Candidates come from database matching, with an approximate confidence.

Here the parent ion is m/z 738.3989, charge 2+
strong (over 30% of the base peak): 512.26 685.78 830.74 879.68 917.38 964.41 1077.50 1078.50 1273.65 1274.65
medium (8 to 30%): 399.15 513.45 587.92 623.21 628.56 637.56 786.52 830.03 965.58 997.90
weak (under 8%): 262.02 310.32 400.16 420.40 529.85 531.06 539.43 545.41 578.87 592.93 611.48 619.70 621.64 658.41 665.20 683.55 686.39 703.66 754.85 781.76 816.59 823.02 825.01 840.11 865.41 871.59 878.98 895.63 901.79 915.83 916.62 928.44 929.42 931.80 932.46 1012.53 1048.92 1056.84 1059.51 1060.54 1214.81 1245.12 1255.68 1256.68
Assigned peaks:
b2	262.02
y4	399.15
y4 iso1	400.16
y5	512.26
y5 iso1	513.45
b11++	587.92
b12++	637.56
b13++	685.78
b8	865.41
y9	928.44
y9 iso1	929.42
b9	964.41
b9 iso1	965.58
b10-H2O	1059.51
b10	1077.50
b10 iso1	1078.50
b12-H2O	1255.68
b12	1273.65
b12 iso1	1274.65
Putative IDs:
- NFGTKGPYVLPVPS - very strong, 99%
Formula: C70H106N16O19
Calculated monoisotopic mass: 1474.7820 Da
Precursor mass error: +0.8 ppm
Organism: Schizosaccharomyces pombe
Neutral mass: 1474.783 Da
Termini: one end was not made by the enzyme

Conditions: The sample material stems from Schizosaccharomyces pombe OY26. Recorded for this sample: strain: oy26; material: whole cell lysate; extract: in-gel digest with GluC. enzyme=Glu-C. Instrument: LTQ Orbitrap Elite, CID. Fragment m/z values are accurate only to about 0.5.